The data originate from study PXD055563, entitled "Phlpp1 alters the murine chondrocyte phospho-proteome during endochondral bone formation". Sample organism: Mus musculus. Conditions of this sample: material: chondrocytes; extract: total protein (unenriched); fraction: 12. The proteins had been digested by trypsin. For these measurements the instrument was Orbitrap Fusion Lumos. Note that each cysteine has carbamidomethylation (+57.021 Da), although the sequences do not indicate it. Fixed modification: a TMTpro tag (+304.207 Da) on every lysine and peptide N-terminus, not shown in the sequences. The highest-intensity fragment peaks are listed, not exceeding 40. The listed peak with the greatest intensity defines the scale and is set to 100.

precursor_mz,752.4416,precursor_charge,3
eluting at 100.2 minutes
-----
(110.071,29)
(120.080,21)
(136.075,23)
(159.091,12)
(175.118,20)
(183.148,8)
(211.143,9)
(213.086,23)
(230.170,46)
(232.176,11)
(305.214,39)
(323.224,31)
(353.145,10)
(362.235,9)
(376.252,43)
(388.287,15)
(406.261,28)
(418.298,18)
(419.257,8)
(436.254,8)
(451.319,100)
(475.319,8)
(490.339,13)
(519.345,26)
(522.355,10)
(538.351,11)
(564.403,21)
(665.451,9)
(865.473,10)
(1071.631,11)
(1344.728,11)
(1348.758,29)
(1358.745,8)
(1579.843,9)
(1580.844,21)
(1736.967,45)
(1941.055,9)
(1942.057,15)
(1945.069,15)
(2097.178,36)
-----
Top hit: TLPPAISAEPSITLSK, carrying a sodium ion in place of a proton (+21.982 Da) at an undetermined site
Posterior probability: 0.40
Other candidates: GLGLRENGIGTKFER, 0.20
Ion assignments (first sequence):
-----
(110.071,29) "none"
(120.080,21) "none"
(136.075,23) "none"
(159.091,12) "none"
(175.118,20) "none"
(183.148,8) "none"
(211.143,9) "none"
(213.086,23) "none"
(230.170,46) "none"
(232.176,11) "none"
(305.214,39) "tag ion"
(323.224,31) "none"
(353.145,10) "none"
(362.235,9) "none"
(376.252,43) "none"
(388.287,15) "none"
(406.261,28) "b1"
(418.298,18) "none"
(419.257,8) "none"
(436.254,8) "none"
(451.319,100) "y1"
(475.319,8) "none"
(490.339,13) "none"
(519.345,26) "b2"
(522.355,10) "none"
(538.351,11) "y2"
(564.403,21) "none"
(665.451,9) "none"
(865.473,10) "none"
(1071.631,11) "none"
(1344.728,11) "none"
(1348.758,29) "none"
(1358.745,8) "y10"
(1579.843,9) "none"
(1580.844,21) "none"
(1736.967,45) "y14"
(1941.055,9) "none"
(1942.057,15) "none"
(1945.069,15) "none"
(2097.178,36) "none"
-----